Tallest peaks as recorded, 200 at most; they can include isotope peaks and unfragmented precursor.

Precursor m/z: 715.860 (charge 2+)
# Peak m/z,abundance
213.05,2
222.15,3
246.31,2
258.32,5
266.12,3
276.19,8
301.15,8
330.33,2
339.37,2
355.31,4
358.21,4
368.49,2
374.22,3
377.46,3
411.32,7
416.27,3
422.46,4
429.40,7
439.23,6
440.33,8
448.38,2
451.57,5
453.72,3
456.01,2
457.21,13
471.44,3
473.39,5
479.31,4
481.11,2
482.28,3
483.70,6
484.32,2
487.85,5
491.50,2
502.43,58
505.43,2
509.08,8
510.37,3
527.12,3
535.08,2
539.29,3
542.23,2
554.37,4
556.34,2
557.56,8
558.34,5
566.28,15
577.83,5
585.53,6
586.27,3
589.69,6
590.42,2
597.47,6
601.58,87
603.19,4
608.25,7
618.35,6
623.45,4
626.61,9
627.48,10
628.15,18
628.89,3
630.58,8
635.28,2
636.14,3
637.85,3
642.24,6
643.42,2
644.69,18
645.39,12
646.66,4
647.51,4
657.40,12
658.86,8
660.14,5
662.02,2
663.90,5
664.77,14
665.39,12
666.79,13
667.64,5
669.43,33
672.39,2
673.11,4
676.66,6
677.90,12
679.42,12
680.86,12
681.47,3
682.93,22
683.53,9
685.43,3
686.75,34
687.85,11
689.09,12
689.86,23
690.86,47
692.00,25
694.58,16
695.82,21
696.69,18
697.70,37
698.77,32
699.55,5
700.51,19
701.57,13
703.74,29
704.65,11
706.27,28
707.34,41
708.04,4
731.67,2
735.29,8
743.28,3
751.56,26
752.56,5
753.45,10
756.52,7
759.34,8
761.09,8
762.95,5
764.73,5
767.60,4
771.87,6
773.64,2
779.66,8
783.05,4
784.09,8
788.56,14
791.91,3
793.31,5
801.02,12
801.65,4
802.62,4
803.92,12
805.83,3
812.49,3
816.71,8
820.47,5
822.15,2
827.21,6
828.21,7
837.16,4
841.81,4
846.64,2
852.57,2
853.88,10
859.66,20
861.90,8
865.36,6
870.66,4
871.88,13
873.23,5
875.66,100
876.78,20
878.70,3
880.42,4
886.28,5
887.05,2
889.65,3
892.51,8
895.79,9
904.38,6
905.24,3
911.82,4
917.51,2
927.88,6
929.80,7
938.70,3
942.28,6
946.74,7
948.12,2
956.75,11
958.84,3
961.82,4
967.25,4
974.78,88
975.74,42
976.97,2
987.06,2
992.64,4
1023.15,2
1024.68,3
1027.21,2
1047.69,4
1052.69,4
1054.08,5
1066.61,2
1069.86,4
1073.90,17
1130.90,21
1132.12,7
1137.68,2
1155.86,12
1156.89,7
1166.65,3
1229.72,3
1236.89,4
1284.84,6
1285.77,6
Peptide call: NDAGVVSASKPEEK, confident, 99%
Elemental formula: C59H99N17O24
Theoretical neutral mass: 1429.7049 Da
Matched intensity: 33%
Bond coverage: 10 of 13
Taxon: Selaginella moellendorffii
Measured neutral mass: 1429.705 Da
Residues the ladder does not order: N1-D2, A8-S9, P11-E12
Peak labels: 276.19 -> y_2 | 440.33 -> b_5-NH3 | 457.21 -> b_5 | 502.43 -> y_4 | 566.28 -> y_11^2 | 601.58 -> y_12^2 | 626.61 -> b_7-NH3 | 630.58 -> y_5 | 700.51 -> y_6-NH3 | 707.34 -> p-H2O^2 | 788.56 -> y_7 | 801.65 -> b_9 | 875.66 -> y_8 | 876.78 -> y_8+i | 956.75 -> y_9-H2O | 974.78 -> y_9 | 975.74 -> y_9+i | 1073.90 -> y_10 | 1130.90 -> y_11 | 1137.68 -> b_12-H2O | 1155.86 -> b_12 | 1156.89 -> b_12+i | 1284.84 -> b_13 | 1285.77 -> b_13+i

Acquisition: Organism: Selaginella moellendorffii. Sample conditions: run type: fraction series; material: green tissue; extract: native protein extract, size exclusion chromatography; fraction: SEC fraction 05. The digestion used trypsin. The experiment used Orbitrap Fusion Lumos as its mass spectrometer. MS2 resolution: low (0.5 m/z tolerance).